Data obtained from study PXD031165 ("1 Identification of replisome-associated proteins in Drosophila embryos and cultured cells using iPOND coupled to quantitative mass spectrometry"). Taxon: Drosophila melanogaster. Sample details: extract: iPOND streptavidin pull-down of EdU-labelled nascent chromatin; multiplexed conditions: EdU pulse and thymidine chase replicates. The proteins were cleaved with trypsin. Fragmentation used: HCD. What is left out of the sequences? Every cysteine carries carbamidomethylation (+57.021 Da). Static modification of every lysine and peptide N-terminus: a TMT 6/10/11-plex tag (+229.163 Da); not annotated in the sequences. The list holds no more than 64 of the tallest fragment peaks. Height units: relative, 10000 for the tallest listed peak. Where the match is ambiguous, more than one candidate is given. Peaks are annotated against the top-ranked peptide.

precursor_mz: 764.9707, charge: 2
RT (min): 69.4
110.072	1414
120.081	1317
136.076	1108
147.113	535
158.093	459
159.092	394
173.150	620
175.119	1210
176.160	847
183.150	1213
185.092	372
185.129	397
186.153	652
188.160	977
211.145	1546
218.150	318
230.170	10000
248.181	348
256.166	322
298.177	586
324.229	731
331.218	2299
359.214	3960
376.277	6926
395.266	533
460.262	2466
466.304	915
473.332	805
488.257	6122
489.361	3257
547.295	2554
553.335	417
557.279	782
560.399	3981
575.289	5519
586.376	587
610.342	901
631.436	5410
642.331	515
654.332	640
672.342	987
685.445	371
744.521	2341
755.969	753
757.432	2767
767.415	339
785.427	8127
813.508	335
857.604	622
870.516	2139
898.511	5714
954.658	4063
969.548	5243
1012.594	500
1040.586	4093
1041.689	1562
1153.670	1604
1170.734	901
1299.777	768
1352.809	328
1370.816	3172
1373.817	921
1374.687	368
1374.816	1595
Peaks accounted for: 376.28 y1 +K | 489.36 y2 +I | 560.40 y3 +A | 631.44 y4 +A | 744.52 y5 +I | 857.60 y6 +L | 954.66 y7 +P | 1041.69 y8 +S | 1170.73 y9 +E | 359.21 b1 +E | 488.26 b2 +E | 575.29 b3 +S | 672.34 b4 +P | 785.43 b5 +L | 898.51 b6 +I | 969.55 b7 +A | 1040.59 b8 +A | 1153.67 b9 +I | 557.28 b3-18 | 654.33 b4-18 | 767.42 b5-18 | 331.22 a1 | 460.26 a2 | 547.30 a3 | 757.43 a5 | 870.52 a6 | 1012.59 a8 | 755.97 precursor-18^2+ | 183.15 int. PL-28 | 185.09 int. SP | 185.13 int. IA | 211.15 int. PL | 256.17 int. IAA | 298.18 int. SPL | 324.23 int. PLI | 395.27 int. PLIA | 466.30 int. PLIAA | 230.17 tag ion
Match: EESPLIAAIK (confidence 0.99)
PTMs: only the fixed ones
Molecular formula: C64[13C]8H123N13[15N]2O20
Monoisotopic mass: 1527.9278 Da
Bonds covered: 9 of 9
Species: Drosophila melanogaster